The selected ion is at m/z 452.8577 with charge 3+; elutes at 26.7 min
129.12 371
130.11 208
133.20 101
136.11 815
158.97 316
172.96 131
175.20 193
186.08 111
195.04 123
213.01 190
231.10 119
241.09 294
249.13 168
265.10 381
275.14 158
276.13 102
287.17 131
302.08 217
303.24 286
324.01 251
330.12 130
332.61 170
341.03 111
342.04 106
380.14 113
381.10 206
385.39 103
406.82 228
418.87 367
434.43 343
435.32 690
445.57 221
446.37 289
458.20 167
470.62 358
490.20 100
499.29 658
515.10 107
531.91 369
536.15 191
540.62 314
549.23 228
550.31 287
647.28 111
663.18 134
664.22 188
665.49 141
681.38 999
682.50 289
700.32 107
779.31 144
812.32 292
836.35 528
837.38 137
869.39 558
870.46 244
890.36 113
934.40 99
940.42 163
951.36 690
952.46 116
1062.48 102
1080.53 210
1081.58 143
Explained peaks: y2 +KK (275.14), y3 +C(cam) (435.32), y4 +D (550.31), y5 +M (681.38), y6 +M (812.32), y6++ (406.82), y7 +G (869.39), y8 +A (940.42), y8++ (470.62), y9++ +G (499.29), y1-H2O (129.12), y10-H2O (1080.53), b2-H2O (241.09), a2 (231.10), y5 13C (682.50), y7 13C (870.46), y10-H2O 13C (1081.58)
Assignment: EETGAGMMDC(cam)KK
Chance of being right: 0.99
Also possible: none close
Elemental formula: C52H89N15O21S3
Mass error: -0.5 ppm
Backbone bonds with an ion: 8 of 11
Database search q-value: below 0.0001
Precursor neutral mass: 1355.551 Da
Residues whose order the peaks leave open: E1-T3

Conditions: The origin of the sample is Arabidopsis thaliana. Conditions of this sample: treatment: CLE45 peptide; material: roots; dose: 20 nM; time: 3 h treatment; extract: anti-GFP immunoprecipitate, gel lane 15-250 kDa. Proteolysis: trypsin. The data come from Orbitrap Fusion. The fragment scans are low resolution (about ±0.5 m/z).